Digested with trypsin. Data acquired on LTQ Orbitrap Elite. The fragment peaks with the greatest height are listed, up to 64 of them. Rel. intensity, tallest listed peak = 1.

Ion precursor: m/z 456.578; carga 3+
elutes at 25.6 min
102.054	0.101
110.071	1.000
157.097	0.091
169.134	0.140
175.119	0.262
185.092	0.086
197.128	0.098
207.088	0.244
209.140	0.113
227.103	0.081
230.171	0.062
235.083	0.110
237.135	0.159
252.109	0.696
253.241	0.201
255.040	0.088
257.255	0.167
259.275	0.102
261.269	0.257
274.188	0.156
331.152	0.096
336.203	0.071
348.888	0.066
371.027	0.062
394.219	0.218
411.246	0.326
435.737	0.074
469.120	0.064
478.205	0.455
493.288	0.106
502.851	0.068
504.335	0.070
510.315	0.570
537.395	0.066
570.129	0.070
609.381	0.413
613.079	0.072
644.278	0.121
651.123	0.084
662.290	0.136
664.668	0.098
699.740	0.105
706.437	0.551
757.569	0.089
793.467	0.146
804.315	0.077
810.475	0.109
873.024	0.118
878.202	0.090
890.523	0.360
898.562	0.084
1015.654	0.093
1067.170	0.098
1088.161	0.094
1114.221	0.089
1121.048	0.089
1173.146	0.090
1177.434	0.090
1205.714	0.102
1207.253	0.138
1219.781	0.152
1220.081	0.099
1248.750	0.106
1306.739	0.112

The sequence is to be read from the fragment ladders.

With m/z 456.578 and charge 3+, the precursor has a neutral mass of 1366.712 Da.

y ladder, starting at 19.018 for water plus a proton, read from the C-terminus:
y1 175.119: +156.101 = R
y2 274.188: +99.069 = V
y3 411.246: +137.058 = H
y4 510.315: +99.069 = V
y5 609.381: +99.066 = V
y6 706.437: +97.056 = P
y7 793.467: +87.030 = S
y8 890.523: +97.056 = P
Subtract the last y ion from the whole peptide (MH+): 477.20 = an unassigned stretch

b series from the N-terminal end, starting value H+ (1.007):
b2 252.109: +251.102 = a gap that could be H + N
b4 478.205: +226.096 = a gap that could be E + P
b6 662.290: +184.085 = a gap that could be P + S

Together the steps give [251.102][226.096]PSPVVHVR, with each open stretch written as its mass.

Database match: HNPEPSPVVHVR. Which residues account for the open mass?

251.102: HN, 251.102 by calculation
226.096: PE, 226.095 by calculation
Total: 1366.711 Da calculated, 1366.712 Da from the precursor.

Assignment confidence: 99%
What each peak is:
175.119 y1
274.188 y2
411.246 y3
510.315 y4
609.381 y5
706.437 y6
793.467 y7
890.523 y8
252.109 b2
478.205 b4
662.290 b6
394.219 y3-17
493.288 y4-17
235.083 b2-17
331.152 b3-18
644.278 b6-18
157.097 internal PS-28
169.134 internal PV-28
185.092 internal PS
197.128 internal PV
209.140 internal VH-28
227.103 internal PE
237.135 internal VH
336.203 internal VVH
102.054 Imm-E
110.071 Imm-H